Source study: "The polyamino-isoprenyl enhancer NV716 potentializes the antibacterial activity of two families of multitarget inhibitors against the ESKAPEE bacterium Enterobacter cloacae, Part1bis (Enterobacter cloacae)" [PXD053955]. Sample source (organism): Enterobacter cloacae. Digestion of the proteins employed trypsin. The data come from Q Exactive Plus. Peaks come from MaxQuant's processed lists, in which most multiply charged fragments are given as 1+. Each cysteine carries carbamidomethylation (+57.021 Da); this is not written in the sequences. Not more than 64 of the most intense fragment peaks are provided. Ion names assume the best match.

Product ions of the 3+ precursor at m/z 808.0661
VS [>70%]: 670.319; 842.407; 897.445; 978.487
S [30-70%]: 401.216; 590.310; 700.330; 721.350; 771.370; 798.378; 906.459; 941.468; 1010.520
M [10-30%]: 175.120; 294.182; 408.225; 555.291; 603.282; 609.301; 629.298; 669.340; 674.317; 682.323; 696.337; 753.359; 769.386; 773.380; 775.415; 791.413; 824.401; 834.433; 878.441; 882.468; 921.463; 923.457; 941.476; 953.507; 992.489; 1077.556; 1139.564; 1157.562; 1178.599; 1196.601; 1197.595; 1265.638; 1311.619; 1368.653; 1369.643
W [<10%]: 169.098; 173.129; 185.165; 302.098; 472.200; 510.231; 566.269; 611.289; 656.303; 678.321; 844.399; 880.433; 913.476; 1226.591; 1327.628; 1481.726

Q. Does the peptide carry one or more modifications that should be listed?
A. Nope.

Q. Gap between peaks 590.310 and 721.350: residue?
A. Peak-to-peak difference 131.040; matches methionine (M), residue mass 131.040.

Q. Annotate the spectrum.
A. y1+ = 175.120 | y5+ = 590.310 | y6+ = 721.350 | y7+ = 834.433 | y8+ = 921.463 | y9+ = 978.487 | y10+ = 1077.556 | y11+ = 1178.599 | y12+ = 1265.638 | b5+ = 510.231 | b6+ = 609.301 | b7+ = 696.337 | b11+ = 1157.562 | b7-H2O+ = 678.321 | b8-H2O+ = 791.413 | b9-H2O+ = 878.441 | b10-H2O+ = 992.489 | b12-H2O+ = 1226.591 | b13-H2O+ = 1327.628

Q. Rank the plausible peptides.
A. DHGSLVSLSNFSTVGSLMGNLMR
Estimated confidence: 99%

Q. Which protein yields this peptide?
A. NADH dehydrogenase (TUM16652_06380, A0ABD0BPY5), residues 361 to 383 (not unique: other genes encoding it, 8).

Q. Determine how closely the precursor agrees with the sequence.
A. Error in ppm: -0.7 (calculated m/z 808.0666).

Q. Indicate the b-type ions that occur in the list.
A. b5, b6, b7 and b11.

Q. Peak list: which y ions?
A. y1, y5, y6, y7, y8, y9, y10, y11 and y12.